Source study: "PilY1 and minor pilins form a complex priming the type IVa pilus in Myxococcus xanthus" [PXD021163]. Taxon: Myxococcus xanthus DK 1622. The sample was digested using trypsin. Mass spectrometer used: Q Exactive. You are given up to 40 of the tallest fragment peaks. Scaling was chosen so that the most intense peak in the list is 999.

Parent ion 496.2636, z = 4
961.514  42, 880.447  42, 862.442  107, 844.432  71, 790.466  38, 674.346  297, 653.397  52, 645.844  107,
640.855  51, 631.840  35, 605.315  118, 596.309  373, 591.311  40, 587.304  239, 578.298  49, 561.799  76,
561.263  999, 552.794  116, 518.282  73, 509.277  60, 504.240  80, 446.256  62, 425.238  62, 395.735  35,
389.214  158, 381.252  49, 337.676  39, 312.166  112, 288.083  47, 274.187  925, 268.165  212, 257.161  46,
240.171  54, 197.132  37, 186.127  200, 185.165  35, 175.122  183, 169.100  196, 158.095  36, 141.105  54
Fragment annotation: 257.161 y2-NH3, 274.187 y2, 288.083 internal GDD, 312.166 b4-H2O, 337.676 y6++, 389.214 y3, 395.735 b8++, 446.256 b9++, 504.240 y4, 509.277 b11-H2O++, 518.282 b11++, 552.794 b12-H2O++, 561.263 y5, 561.799 b12++, 596.309 b13-H2O++, 605.315 b13++, 645.844 b14-H2O++, 653.397 b7, 674.346 y6, 961.514 b10-NH3
Matches: {"GSGKPLLHTSGSSVIGDDVR": "99%"}
Theoretical neutral mass: 1981.0229 Da | Error: +1.2 ppm | Matched intensity: 68% | Bond coverage: 11 of 19 | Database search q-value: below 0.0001 | Order not fixed by the main ion series: G1-L7, S10-G11, V19-R20